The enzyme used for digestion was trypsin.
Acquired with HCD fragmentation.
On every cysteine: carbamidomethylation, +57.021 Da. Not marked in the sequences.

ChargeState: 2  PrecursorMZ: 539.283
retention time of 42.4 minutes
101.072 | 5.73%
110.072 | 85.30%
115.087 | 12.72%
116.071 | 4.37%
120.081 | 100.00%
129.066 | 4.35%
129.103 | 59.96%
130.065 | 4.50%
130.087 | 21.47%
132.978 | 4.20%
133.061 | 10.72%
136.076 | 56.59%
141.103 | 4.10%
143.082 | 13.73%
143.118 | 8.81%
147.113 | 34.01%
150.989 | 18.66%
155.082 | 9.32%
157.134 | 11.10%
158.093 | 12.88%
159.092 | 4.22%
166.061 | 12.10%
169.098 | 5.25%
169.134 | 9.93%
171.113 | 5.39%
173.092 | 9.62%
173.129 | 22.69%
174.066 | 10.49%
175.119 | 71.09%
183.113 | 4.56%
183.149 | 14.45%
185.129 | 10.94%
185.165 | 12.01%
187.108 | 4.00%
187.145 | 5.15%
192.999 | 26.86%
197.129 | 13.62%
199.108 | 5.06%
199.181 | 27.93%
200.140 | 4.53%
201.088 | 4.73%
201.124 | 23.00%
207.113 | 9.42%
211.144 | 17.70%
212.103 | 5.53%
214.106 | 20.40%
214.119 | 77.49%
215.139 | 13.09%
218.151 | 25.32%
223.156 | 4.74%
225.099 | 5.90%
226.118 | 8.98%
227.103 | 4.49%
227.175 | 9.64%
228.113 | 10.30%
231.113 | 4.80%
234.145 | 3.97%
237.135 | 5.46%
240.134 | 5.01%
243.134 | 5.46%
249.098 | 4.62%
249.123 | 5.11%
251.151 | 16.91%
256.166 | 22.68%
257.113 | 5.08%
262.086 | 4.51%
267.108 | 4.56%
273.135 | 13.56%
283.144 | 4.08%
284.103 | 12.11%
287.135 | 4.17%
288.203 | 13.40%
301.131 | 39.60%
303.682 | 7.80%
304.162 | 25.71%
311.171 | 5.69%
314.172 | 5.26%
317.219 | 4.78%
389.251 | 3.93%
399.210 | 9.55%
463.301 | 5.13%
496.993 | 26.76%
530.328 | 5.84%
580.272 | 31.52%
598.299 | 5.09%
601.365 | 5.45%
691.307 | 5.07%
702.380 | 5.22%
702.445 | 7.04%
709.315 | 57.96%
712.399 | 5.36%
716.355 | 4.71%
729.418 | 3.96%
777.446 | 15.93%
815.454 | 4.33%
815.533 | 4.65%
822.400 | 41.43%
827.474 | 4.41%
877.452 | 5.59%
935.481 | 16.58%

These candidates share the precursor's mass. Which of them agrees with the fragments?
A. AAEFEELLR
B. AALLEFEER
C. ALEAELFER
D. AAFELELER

B.

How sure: high
Identified fragments:
175.119 → y1
304.162 → y2
580.272 → y4
709.315 → y5
822.400 → y6
935.481 → y7
143.082 → b2
256.166 → b3
158.093 → y1-NH3
287.135 → y2-NH3
691.307 → y5-H2O
115.087 → a2
120.081 → imm(F)